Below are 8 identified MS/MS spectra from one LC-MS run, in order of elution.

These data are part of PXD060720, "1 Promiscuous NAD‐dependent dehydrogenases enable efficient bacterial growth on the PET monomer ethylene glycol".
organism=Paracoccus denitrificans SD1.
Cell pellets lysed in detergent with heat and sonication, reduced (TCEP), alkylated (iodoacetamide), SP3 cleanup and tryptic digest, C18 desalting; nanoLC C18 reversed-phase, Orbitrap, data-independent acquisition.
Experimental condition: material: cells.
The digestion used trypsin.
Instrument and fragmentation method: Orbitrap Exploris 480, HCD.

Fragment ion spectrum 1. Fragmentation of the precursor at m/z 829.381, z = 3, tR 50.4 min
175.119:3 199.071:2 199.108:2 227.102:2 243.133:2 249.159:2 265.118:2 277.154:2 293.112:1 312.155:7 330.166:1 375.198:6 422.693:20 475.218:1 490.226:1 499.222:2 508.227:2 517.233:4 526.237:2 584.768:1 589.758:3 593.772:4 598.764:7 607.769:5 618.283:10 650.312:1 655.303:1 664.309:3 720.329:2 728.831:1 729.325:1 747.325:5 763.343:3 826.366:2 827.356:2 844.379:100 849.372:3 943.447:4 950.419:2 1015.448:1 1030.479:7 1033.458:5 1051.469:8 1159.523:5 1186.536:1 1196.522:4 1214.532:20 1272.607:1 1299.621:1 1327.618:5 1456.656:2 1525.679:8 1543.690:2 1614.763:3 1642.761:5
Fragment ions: 175.119: y1 +R, 375.198: y3 +AE, 490.226: y4 +D, 618.283: y6 +GA, 747.325: y7 +E, 844.379: y8 +P, 422.693: y8++, 943.447: y9 +V, 1030.479: y10 +S, 1159.523: y11 +E, 1272.607: y12 +I, 293.112: b2 +EY, 720.329: b6, 849.372: b7 +E, 950.419: b8 +T, 1051.469: b9 +T, 526.237: b9++, 1214.532: b10 +Y, 607.769: b10++, 1327.618: b11 +I, 664.309: b11++, 1456.656: b12 +E, 728.831: b12++, 1543.690: b13 +S, 1642.761: b14 +V, 826.366: y8-H2O, 827.356: y8-NH3, 1033.458: b9-H2O, 517.233: b9-H2O++, 1196.522: b10-H2O, 598.764: b10-H2O++, 655.303: b11-H2O++, 1525.679: b13-H2O, 763.343: b13-H2O++, 265.118: a2, 1186.536: a10, 1299.621: a11, 1614.763: a14, 199.108: internal PE-CO, 227.102: internal PE, 243.133: internal IE, 249.159: internal YI-CO, 277.154: internal YI, 312.155: internal VET-H2O, 330.166: internal VET
Top candidate: EYGDRVETTYIESVPEGADAER
Conf.: 99%
Modifications: none; Formula: C105H160N28O42; Share of listed intensity explained: 94%; Backbone bonds with an ion: 15 of 21; Residues whose order the peaks leave open: E1-Y2, G3-V6, G17-A18, A20-E21

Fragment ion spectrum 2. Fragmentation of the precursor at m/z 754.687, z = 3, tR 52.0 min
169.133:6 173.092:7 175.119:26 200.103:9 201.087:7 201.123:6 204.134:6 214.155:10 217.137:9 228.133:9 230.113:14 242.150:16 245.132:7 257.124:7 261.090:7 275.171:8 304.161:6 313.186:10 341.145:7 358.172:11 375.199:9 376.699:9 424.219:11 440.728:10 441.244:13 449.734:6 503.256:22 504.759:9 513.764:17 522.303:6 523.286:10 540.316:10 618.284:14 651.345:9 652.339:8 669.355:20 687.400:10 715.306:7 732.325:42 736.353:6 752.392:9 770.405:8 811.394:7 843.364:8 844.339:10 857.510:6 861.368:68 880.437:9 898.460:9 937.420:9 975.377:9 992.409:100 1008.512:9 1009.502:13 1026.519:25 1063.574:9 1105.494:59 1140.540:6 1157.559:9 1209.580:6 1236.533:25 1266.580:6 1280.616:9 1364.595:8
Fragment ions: 175.119: y1 +R, 304.161: y2 +E, 375.199: y3 +A, 503.256: y4 +Q, 618.284: y5 +D, 732.325: y6 +N, 861.368: y7 +E, 992.409: y8 +M, 1105.494: y9 +L, 1236.533: y10 +M, 1364.595: y11 +Q, 242.150: b2 +QL, 313.186: b3 +A, 441.244: b4 +Q, 540.316: b5 +V, 669.355: b6 +E, 770.405: b7 +T, 898.460: b8 +Q, 1026.519: b9 +Q, 1157.559: b10 +M, 358.172: y3-NH3, 715.306: y6-NH3, 843.364: y7-H2O, 844.339: y7-NH3, 975.377: y8-NH3, 424.219: b4-NH3, 522.303: b5-H2O, 523.286: b5-NH3, 651.345: b6-H2O, 752.392: b7-H2O, 1008.512: b9-H2O, 1009.502: b9-NH3, 1140.540: b10-NH3, 214.155: a2, 173.092: internal AE-CO, 200.103: internal AQ, 201.087: internal AE, 217.137: internal ML-CO, 228.133: internal QV, 230.113: internal TQ, 245.132: internal ML, 257.124: internal QQ, 261.090: internal ME
Top candidate: QLAQVETQQMLMENDQAER
Conf.: 99%
Modifications: none; Formula: C91H152N28O35S2; Share of listed intensity explained: 81%; Backbone bonds with an ion: 17 of 18; Residues whose order the peaks leave open: Q1-L2

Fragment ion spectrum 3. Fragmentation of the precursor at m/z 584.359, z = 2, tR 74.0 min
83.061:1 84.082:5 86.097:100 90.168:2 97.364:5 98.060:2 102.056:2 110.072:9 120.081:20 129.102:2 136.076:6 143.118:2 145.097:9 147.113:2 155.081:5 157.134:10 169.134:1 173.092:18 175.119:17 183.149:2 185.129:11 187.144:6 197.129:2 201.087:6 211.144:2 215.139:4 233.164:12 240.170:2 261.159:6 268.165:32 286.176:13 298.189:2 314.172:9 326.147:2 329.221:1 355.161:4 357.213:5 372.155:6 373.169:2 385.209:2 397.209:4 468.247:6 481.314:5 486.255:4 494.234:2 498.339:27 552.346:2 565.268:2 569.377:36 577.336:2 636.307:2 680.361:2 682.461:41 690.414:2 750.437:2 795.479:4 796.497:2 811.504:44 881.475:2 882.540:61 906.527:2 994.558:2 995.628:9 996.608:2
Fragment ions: 175.119: y1 +R, 498.339: y4 +PIL, 569.377: y5 +A, 682.461: y6 +I, 811.504: y7 +E, 882.540: y8 +A, 995.628: y9 +I, 173.092: b2 +AT, 286.176: b3 +I, 357.213: b4 +A, 486.255: b5 +E, 481.314: y4-NH3, 552.346: y5-NH3, 155.081: b2-H2O, 268.165: b3-H2O, 468.247: b5-H2O, 145.097: a2, 329.221: a4, 157.134: internal IA-CO, 183.149: internal PI-CO, 185.129: internal IA, 187.144: internal TI-CO, 197.129: internal TI-H2O, 201.087: internal AE, 211.144: internal PI, 215.139: internal TI, 314.172: internal IAE, 385.209: internal AEIA, 86.097: Imm-L/I, 102.056: Imm-E
Top candidate: ATIAEIAPILR
Conf.: 99%
Modifications: none; Formula: C53H94N14O15; Share of listed intensity explained: 80%; Backbone bonds with an ion: 7 of 10; Residues whose order the peaks leave open: A1-T2, P8-L10

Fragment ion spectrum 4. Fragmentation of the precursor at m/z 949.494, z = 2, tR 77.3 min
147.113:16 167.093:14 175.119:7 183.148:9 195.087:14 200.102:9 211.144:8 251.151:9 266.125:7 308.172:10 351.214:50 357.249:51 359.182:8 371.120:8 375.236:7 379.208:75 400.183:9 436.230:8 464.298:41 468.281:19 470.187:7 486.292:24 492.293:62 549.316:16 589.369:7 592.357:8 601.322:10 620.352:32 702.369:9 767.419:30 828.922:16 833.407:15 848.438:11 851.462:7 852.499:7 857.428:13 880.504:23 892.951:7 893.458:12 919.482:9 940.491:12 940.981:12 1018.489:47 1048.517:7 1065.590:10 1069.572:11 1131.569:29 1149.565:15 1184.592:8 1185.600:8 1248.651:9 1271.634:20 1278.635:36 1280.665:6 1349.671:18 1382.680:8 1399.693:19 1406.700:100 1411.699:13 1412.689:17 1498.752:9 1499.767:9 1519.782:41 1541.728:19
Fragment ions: 147.113: y1 +K, 357.249: y3 +PI, 486.292: y4 +E, 601.322: y5 +D, 702.369: y6 +T, 833.407: y7 +M, 1018.489: y9 +GQ, 1131.569: y10 +I, 1278.635: y11 +F, 1349.671: y12 +A, 1406.700: y13 +G, 1519.782: y14 +L, 828.922: y15++ +H, 857.428: y16++ +G, 892.951: y17++ +A, 379.208: b4, 492.293: b5 +L, 549.316: b6 +G, 620.352: b7 +A, 767.419: b8 +F, 880.504: b9 +I, 1065.590: b11 +GQ, 1412.689: b14 +MTD, 1541.728: b15 +E, 468.281: y4-H2O, 848.438: y16-H2O++, 351.214: a4, 464.298: a5, 592.357: a7, 940.491: precursor-H2O++, 940.981: precursor-NH3++, 167.093: internal GH-CO, 183.148: internal PI-CO, 195.087: internal GH, 211.144: internal PI, 251.151: internal HL, 266.125: internal AGH, 308.172: internal GHL, 893.458: y17++ iso1
Top candidate: LAGHLGAFIGQMTDEPIK
Conf.: 99%
Modifications: none; Formula: C85H136N22O25S; Share of listed intensity explained: 80%; Backbone bonds with an ion: 15 of 17; Residues whose order the peaks leave open: G10-Q11, P16-I17
Likely interfering peptide: AAGAEVQSDAFFDTITVR, charge 2, m/z 949.47; its peaks: 175.119: y1, 200.102: b3, 375.236: y3, 400.183: b5, 589.369: y5, 851.462: y7, 1069.572: y9, 1184.592: y10, 1271.634: y11, 1399.693: y12, 1498.752: y13

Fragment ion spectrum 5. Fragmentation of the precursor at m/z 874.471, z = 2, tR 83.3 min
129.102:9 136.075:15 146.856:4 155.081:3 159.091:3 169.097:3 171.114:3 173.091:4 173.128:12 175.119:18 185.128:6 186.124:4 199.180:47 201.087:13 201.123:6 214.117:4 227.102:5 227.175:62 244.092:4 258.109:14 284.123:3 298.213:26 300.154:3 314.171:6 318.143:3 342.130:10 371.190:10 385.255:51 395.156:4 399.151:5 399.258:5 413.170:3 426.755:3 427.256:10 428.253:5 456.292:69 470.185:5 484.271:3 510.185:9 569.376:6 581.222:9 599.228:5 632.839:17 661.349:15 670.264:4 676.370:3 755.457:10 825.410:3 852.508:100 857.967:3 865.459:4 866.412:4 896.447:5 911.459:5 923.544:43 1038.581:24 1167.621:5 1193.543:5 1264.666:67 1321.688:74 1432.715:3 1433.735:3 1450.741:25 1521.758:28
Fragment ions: 175.119: y1 +R, 385.255: y3 +PI, 456.292: y4 +A, 569.376: y5 +I, 755.457: y6 +W, 852.508: y7 +P, 923.544: y8 +A, 1038.581: y9 +D, 1167.621: y10 +E, 1264.666: y11 +P, 632.839: y11++, 1321.688: y12 +G, 661.349: y12++, 1450.741: y13 +E, 1521.758: y14 +A, 227.175: b2 +LL, 298.213: b3 +A, 427.256: b4 +E, 484.271: b5 +G, 1432.715: y13-H2O, 199.180: a2, 399.258: a4, 865.459: precursor-H2O++, 155.081: internal GP, 169.097: internal AP, 173.091: internal AE-CO, 185.128: internal LA, 201.087: internal AE, 227.102: internal PE, 258.109: internal AEG, 284.123: internal EGP, 314.171: internal LAE, 342.130: internal PED, 371.190: internal LAEG, 399.151: internal GPED, 413.170: internal EGPE, 159.091: Imm-W
Top candidate: LLAEGPEDAPWIAPIR
Conf.: 99%
Modifications: none; Formula: C81H126N20O23; Share of listed intensity explained: 85%; Backbone bonds with an ion: 13 of 15; Residues whose order the peaks leave open: P14-I15

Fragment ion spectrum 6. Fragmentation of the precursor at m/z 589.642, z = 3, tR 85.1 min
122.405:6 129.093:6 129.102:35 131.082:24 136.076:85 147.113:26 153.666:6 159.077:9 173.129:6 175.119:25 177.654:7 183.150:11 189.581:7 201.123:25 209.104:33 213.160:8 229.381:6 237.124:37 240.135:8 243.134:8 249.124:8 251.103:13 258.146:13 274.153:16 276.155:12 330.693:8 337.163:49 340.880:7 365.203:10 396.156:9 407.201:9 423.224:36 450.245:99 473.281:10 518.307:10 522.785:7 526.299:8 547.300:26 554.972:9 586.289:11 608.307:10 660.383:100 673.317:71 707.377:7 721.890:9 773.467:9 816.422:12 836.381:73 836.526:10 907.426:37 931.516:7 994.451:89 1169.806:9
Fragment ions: 147.113: y1 +K, 276.155: y2 +E, 423.224: y3 +F, 586.289: y4 +Y, 673.317: y5 +S, 836.381: y6 +Y, 907.426: y7 +A, 994.451: y8 +S, 209.104: b2 +AH, 337.163: b3 +Q, 450.245: b4 +L, 547.300: b5 +P, 274.153: b5++, 660.383: b6 +L, 330.693: b6++, 773.467: b7 +L, 129.102: y1-H2O, 258.146: y2-H2O, 707.377: y12-NH3++, 131.082: internal SA-CO, 159.077: internal SA, 173.129: internal LS-CO, 201.123: internal LS, 251.103: internal YS, 136.076: Imm-Y
Top candidate: AHQLPLLSAYSYFEK
Conf.: 99%
Modifications: none; Formula: C84H123N19O23; Share of listed intensity explained: 77%; Backbone bonds with an ion: 13 of 14; Residues whose order the peaks leave open: A1-H2

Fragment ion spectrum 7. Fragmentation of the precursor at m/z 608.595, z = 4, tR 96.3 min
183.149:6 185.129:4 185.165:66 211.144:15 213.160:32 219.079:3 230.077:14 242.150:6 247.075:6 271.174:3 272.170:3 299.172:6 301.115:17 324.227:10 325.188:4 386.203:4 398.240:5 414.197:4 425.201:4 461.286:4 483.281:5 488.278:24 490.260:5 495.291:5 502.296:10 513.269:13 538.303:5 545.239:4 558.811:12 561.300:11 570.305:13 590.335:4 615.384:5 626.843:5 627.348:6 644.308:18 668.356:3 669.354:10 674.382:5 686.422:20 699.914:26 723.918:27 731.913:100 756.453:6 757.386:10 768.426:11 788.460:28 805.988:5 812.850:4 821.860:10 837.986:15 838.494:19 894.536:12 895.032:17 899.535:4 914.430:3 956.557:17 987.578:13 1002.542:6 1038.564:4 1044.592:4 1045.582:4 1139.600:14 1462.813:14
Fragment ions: 1002.542: y8, 1139.600: y9 +H, 570.305: y9++, 626.843: y10++ +L, 1462.813: y12 +PL, 731.913: y12++, 488.278: y12+++, 788.460: y13++ +I, 837.986: y14++ +V, 894.536: y15++ +I, 1044.592: y19++, 213.160: b2 +VI, 644.308: b7, 757.386: b8 +I, 538.303: y9-CH4SO++, 561.300: y9-H2O++, 674.382: y11-H2O++, 699.914: y12-CH4SO++, 756.453: y13-CH4SO++, 805.988: y14-CH4SO++, 185.165: a2, 183.149: internal IP-CO, 185.129: internal AI, 211.144: internal IP, 219.079: internal MD-CO, 230.077: internal DGG, 242.150: internal GAI, 247.075: internal MD, 299.172: internal GGAI, 301.115: internal DGGA, 324.227: internal IPL, 461.286: internal PLLH, 627.348: y10++ iso1, 838.494: y14++ iso1, 895.032: y15++ iso1
Top candidate: VIMDGGAIVIPLLHEIRPVNM(ox)K
Conf.: 90%
Modifications: oxidation on M21; Formula: C109H187N29O29S2; Share of listed intensity explained: 71%; Backbone bonds with an ion: 9 of 21; Residues whose order the peaks leave open: V1-I2, D4-A7, P11-L12, E15-K22

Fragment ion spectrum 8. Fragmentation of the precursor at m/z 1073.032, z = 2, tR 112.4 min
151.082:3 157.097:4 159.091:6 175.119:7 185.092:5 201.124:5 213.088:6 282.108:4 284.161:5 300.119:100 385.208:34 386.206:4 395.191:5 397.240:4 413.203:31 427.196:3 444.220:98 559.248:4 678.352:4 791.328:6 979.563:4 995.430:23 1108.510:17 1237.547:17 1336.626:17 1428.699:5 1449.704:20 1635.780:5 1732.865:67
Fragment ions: 175.119: y1 +R, 444.220: y4 +PGD, 559.248: y5 +D, 791.328: y7 +MT, 995.430: y9 +GF, 1108.510: y10 +L, 1237.547: y11 +E, 1336.626: y12 +V, 1449.704: y13 +L, 1732.865: y16 +PSV, 185.092: b2 +SP, 300.119: b3 +D, 413.203: b4 +I, 427.196: y4-NH3, 282.108: b3-H2O, 395.191: b4-H2O, 678.352: b7-H2O, 157.097: a2, 385.208: a4, 213.088: internal PD, 284.161: internal PSV
Top candidate: SPDIPSVLVELGFMTDPGDR
Conf.: 99%
Modifications: none; Formula: C94H149N23O32S; Share of listed intensity explained: 93%; Backbone bonds with an ion: 12 of 19; Residues whose order the peaks leave open: S1-P2, P5-V7, G12-F13, M14-T15, P17-D19